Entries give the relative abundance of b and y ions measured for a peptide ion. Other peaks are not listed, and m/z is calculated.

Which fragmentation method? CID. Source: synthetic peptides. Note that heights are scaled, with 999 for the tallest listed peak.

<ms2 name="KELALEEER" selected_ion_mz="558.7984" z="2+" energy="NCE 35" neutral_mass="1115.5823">
<msms>
<p peak_mz="175.1190" intensity="120" annotation="y1"/>
<p peak_mz="258.1448" intensity="140" annotation="b2"/>
<p peak_mz="304.1616" intensity="689" annotation="y2"/>
<p peak_mz="371.2289" intensity="180" annotation="b3"/>
<p peak_mz="430.2296" intensity="20" annotation="y7^2"/>
<p peak_mz="433.2041" intensity="240" annotation="y3"/>
<p peak_mz="442.2660" intensity="160" annotation="b4"/>
<p peak_mz="471.7426" intensity="10" annotation="b8^2"/>
<p peak_mz="494.7509" intensity="40" annotation="y8^2"/>
<p peak_mz="562.2467" intensity="20" annotation="y4"/>
<p peak_mz="675.3308" intensity="490" annotation="y5"/>
<p peak_mz="684.3926" intensity="110" annotation="b6"/>
<p peak_mz="746.3679" intensity="589" annotation="y6"/>
<p peak_mz="813.4352" intensity="440" annotation="b7"/>
<p peak_mz="859.4520" intensity="999" annotation="y7"/>
<p peak_mz="942.4778" intensity="80" annotation="b8"/>
<p peak_mz="988.4946" intensity="989" annotation="y8"/>
</msms>
</ms2>

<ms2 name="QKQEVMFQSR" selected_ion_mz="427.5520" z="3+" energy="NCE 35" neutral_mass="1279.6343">
<msms>
<p peak_mz="129.0840" intensity="15" annotation="b2^2"/>
<p peak_mz="175.1190" intensity="29" annotation="y1"/>
<p peak_mz="195.6084" intensity="15" annotation="y3^2"/>
<p peak_mz="262.1510" intensity="147" annotation="y2"/>
<p peak_mz="269.1426" intensity="279" annotation="y4^2"/>
<p peak_mz="307.1689" intensity="309" annotation="b5^2"/>
<p peak_mz="334.6629" intensity="470" annotation="y5^2"/>
<p peak_mz="372.6891" intensity="338" annotation="b6^2"/>
<p peak_mz="384.1971" intensity="44" annotation="y6^2"/>
<p peak_mz="385.2194" intensity="44" annotation="b3"/>
<p peak_mz="390.2096" intensity="426" annotation="y3"/>
<p peak_mz="446.2233" intensity="103" annotation="b7^2"/>
<p peak_mz="510.2526" intensity="59" annotation="b8^2"/>
<p peak_mz="514.2620" intensity="59" annotation="b4"/>
<p peak_mz="537.2780" intensity="999" annotation="y4"/>
<p peak_mz="553.7686" intensity="15" annotation="b9^2"/>
<p peak_mz="576.7952" intensity="44" annotation="y9^2"/>
<p peak_mz="613.3304" intensity="118" annotation="b5"/>
<p peak_mz="668.3185" intensity="543" annotation="y5"/>
<p peak_mz="744.3709" intensity="59" annotation="b6"/>
</msms>
</ms2>

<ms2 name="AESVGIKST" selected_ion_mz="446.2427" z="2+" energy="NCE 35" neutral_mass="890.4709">
<msms>
<p peak_mz="201.0870" intensity="450" annotation="b2"/>
<p peak_mz="207.0975" intensity="110" annotation="y2"/>
<p peak_mz="288.1190" intensity="140" annotation="b3"/>
<p peak_mz="335.1925" intensity="609" annotation="y3"/>
<p peak_mz="343.1976" intensity="20" annotation="b7^2"/>
<p peak_mz="346.2029" intensity="80" annotation="y7^2"/>
<p peak_mz="386.7136" intensity="280" annotation="b8^2"/>
<p peak_mz="387.1874" intensity="290" annotation="b4"/>
<p peak_mz="410.7242" intensity="70" annotation="y8^2"/>
<p peak_mz="505.2980" intensity="999" annotation="y5"/>
<p peak_mz="557.2930" intensity="260" annotation="b6"/>
<p peak_mz="604.3665" intensity="190" annotation="y6"/>
<p peak_mz="685.3879" intensity="100" annotation="b7"/>
<p peak_mz="691.3985" intensity="979" annotation="y7"/>
<p peak_mz="772.4199" intensity="130" annotation="b8"/>
</msms>
</ms2>